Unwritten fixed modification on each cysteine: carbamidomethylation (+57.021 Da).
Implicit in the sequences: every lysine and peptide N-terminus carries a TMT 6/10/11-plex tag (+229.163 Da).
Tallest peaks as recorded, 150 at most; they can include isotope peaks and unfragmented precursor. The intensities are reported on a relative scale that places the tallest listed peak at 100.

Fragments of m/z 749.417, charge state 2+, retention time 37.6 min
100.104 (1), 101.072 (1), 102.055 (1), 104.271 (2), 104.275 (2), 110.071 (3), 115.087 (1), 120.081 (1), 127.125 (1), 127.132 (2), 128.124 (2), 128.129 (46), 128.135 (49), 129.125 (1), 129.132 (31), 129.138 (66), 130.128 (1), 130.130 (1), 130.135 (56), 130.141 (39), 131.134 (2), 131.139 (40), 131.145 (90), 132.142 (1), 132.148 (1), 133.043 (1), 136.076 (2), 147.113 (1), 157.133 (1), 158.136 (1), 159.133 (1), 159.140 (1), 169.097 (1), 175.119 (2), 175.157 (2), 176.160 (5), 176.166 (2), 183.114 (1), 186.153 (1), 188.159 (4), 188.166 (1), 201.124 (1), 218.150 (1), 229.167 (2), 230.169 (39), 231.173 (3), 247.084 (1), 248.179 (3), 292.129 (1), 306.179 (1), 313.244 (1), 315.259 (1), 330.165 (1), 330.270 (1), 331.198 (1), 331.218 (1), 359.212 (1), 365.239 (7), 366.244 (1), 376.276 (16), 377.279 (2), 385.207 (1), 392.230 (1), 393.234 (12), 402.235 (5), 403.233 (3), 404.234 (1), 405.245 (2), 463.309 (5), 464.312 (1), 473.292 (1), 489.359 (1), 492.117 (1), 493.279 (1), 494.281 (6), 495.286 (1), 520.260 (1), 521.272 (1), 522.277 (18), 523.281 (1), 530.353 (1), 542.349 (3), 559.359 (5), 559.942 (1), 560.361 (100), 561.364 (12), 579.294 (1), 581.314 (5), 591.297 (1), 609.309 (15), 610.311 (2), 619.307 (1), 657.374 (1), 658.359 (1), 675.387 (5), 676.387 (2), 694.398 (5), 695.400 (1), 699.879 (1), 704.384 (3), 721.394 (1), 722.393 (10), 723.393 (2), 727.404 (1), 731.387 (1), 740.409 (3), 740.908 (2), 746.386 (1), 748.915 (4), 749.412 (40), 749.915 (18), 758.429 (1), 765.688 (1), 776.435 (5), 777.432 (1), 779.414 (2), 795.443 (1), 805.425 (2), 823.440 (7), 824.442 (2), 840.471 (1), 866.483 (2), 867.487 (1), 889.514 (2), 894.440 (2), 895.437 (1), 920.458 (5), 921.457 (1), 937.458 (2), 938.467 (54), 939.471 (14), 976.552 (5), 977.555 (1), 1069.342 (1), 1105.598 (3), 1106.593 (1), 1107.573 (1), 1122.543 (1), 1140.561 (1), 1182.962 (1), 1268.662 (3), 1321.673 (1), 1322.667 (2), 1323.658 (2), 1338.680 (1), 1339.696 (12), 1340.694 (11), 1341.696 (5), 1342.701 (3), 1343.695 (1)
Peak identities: 560.361 y3, 131.145 reporter, 129.138 reporter, 130.135 reporter, 938.467 b6, 128.135 reporter, 128.129 reporter, 749.412 parent++, 131.139 reporter, 130.141 reporter, 230.169 tag ion, 129.132 reporter, 749.915 parent++ 13C, 522.277 b2, 376.276 y1, 609.309 b3, 939.471 b6 13C, 561.364 y3 13C, 393.234 b1, 722.393 b4, 823.440 b5, 365.239 a1, 494.281 a2, 463.309 y2, 920.458 b6-H2O, 694.398 a4, 675.387 y4, 976.552 y7, 776.435 y5, 581.314 a3, 542.349 y3-H2O, 1105.598 y8, 740.409 parent-H2O++, 704.384 b4-H2O, 231.173 tag ion 13C, 136.076 immonium Y, 127.132 reporter, 610.311 b3 13C, 131.134 reporter, 377.279 y1 13C, 889.514 y6, 740.908 parent-H2O++ 13C, 723.393 b4 13C, 805.425 b5-H2O, 824.442 b5 13C, 128.124 reporter, 676.387 y4 13C, 591.297 b3-H2O, 523.281 b2 13C, 795.443 a5, 1106.593 y8 13C, 102.055 immonium E, 130.130 reporter, 695.400 a4 13C, 977.555 y7 13C, 130.128 reporter, 657.374 y4-H2O, 132.142 reporter 13C, 921.457 b6-H2O 13C, 1122.543 b8, 201.124 internal-SL, 132.148 reporter 13C, 366.244 a1 13C, 129.125 reporter, 183.114 internal-SL-H2O, 330.165 internal-ESL, 495.286 a2 13C, 464.312 y2 13C, 777.432 y5 13C, 758.429 y5-H2O, 658.359 y4-NH3, 127.125 reporter
Proposed sequence: YESLTDPSK
Match probability: 99%
Modified residues: only the fixed ones | Elemental formula: C61[13C]8H110N12[15N]2O22 | Theoretical neutral mass: 1496.8128 Da | Cleavages seen: 8 of 8

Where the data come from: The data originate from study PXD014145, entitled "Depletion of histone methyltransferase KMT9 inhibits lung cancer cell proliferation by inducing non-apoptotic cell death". Sampled organism(s): Homo sapiens. The sample: strain: A549; material: cells; time: 3 days after transfection; medium: DMEM with 10% fetal calf serum; mixed conditions: siControl and siKMT9alpha knock-down, 4 replicates each. Protein cleavage by trypsin. The measurements used Q Exactive as the mass spectrometer and HCD for fragmentation.